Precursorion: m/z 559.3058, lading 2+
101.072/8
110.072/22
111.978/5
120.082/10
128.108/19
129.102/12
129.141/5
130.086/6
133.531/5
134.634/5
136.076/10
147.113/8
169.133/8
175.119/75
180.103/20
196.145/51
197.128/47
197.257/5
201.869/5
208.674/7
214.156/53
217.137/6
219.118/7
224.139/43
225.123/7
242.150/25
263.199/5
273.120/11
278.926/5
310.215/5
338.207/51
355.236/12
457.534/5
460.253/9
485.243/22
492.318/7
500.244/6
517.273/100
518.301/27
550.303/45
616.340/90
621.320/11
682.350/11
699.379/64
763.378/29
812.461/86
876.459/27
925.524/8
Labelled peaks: a1 = 101.072, y1 = 175.119, a2 = 214.156, b2-H2O = 224.139, b2-NH3 = 225.123, b2 = 242.150, y2-NH3 = 273.120, b3-NH3 = 338.207, b3 = 355.236, y4 = 460.253, b4-NH3 = 485.243, y5-NH3 = 500.244, y5 = 517.273, prec-H2O 2+ = 550.303, y6 = 616.340, y7-CH4SO = 699.379, y7 = 763.378, y8-CH4SO = 812.461, y8 = 876.459
Rank 1: QLLM(ox)VGGLDR
Conf.: 0.99
Modifications: oxidation on M4
Elemental formula: C47H84N14O15S
Explained intensity: 69%
Source protein: Aspartate--tRNA ligase, mitochondrial (DARS2, Q6PI48)
Protein's organism: Homo sapiens
Precursor neutral mass: 1116.597 Da

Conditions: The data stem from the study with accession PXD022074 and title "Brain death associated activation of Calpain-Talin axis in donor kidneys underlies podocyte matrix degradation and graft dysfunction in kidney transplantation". Sample organism: Homo sapiens. The sample: run type: fraction series; material: kidney cortex biopsy, pooled; fraction: gel slice 11. Proteolytic enzyme: trypsin. These spectra were measured on Q Exactive HF.